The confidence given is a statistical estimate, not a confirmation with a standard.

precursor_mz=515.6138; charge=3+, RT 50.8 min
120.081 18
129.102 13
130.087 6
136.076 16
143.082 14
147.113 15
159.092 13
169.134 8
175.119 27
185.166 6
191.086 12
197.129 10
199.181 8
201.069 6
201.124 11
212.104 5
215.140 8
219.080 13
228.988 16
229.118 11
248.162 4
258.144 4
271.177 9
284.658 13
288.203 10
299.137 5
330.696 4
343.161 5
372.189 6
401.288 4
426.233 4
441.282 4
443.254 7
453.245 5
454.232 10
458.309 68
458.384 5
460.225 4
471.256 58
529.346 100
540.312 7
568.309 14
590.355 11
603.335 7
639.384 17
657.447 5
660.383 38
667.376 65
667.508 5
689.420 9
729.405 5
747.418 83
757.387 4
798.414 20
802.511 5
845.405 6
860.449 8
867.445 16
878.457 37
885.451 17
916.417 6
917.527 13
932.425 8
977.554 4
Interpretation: KENVPVMSMAGLIR
Estimated confidence: 99%
PTMs: none | Calculated monoisotopic mass: 1543.8215 Da | Error: -1.2 ppm
Matched peaks: {"175.119": "y1", "288.203": "y2", "401.288": "y3", "458.309": "y4", "529.346": "y5", "660.383": "y6", "330.696": "y6 2+", "747.418": "y7", "878.457": "y8", "258.144": "b2", "372.189": "b3", "471.256": "b4", "568.309": "b5", "284.658": "b5 2+", "667.376": "b6", "798.414": "b7", "885.451": "b8", "271.177": "y2-NH3", "441.282": "y4-NH3", "729.405": "y7-H2O", "860.449": "y8-H2O", "453.245": "b4-H2O", "454.232": "b4-NH3", "867.445": "b8-H2O", "540.312": "a5", "639.384": "a6", "169.134": "internal VP-CO", "191.086": "internal MS-CO", "197.129": "internal VP", "201.069": "internal MS-H2O", "219.080": "internal MS", "343.161": "internal ENV"}

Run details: Recorded for this sample: organism: Metallosphaera javensis and Candidatus Micrarchaeota ARM-1; material: whole cells; treatment: co-culture with symbiont ARM-1. Protease for the digest: trypsin. Data were collected with HCD fragmentation on Orbitrap Exploris 480.